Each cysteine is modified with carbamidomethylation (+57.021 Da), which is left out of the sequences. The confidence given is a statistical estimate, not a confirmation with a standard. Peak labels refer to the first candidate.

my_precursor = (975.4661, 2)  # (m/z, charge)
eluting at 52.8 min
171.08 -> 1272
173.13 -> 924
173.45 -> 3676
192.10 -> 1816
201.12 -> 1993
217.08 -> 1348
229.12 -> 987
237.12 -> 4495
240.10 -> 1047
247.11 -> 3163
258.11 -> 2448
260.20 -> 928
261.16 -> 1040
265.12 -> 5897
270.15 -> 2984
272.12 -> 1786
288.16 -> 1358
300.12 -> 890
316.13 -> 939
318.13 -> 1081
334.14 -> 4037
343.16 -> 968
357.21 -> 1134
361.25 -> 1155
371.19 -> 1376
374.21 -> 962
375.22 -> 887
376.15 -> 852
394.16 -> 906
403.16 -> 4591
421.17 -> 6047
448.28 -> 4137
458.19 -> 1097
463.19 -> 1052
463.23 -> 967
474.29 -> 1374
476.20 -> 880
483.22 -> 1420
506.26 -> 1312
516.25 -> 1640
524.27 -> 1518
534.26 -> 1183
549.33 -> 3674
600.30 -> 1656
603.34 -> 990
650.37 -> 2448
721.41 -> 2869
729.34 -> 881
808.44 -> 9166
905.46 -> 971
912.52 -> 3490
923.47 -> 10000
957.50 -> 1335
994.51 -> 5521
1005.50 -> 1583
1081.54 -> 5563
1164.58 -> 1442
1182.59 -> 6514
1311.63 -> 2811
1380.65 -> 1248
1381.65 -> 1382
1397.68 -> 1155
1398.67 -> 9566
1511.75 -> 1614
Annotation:
y2 +IK: 260.20
y3 +T: 361.25
y4 +S: 448.28
y5 +T: 549.33
y6 +T: 650.37
y7 +A: 721.41
y8 +S: 808.44
y9 +N(deam): 923.47
y10 +A: 994.51
y11 +S: 1081.54
y12 +T: 1182.59
y13 +E: 1311.63
y14 +S: 1398.67
y15 +I: 1511.75
b2 +YT: 265.12
y9-H2O: 905.46
y12-H2O: 1164.58
y14-H2O: 1380.65
b2-H2O: 247.11
b3-H2O: 334.14
b4-H2O: 421.17
b5-H2O: 534.26
a2: 237.12
internal SI-CO: 173.13
internal SI: 201.12
internal SE: 217.08
internal SSI-H2O: 270.15
internal SSI: 288.16
internal SET-H2O: 300.12
internal SET: 318.13
y14-H2O iso1: 1381.65
Best candidate: YTSSISETSAN(deam)SATTSTIK 0.99
Modifications: deamidation on N11
Calculated monoisotopic mass: 1948.9113 Da
Precursor mass error: +3.2 ppm
Bond coverage: 15 of 18
Source protein: Autotransporter domain-containing protein (HMPREF0397_1624, D5REI9)
Protein positions: 35-53

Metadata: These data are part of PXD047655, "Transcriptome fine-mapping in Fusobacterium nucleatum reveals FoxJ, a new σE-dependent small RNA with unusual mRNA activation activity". In terms of species, the sample is from Fusobacterium nucleatum subsp. nucleatum ATCC 23726. Recorded for this sample: strain: ATCC 23726; material: cells; genome: NZ_CP028109.1. The protein sample was treated with trypsin for digestion. Instrument: Orbitrap Fusion (fragmentation by HCD).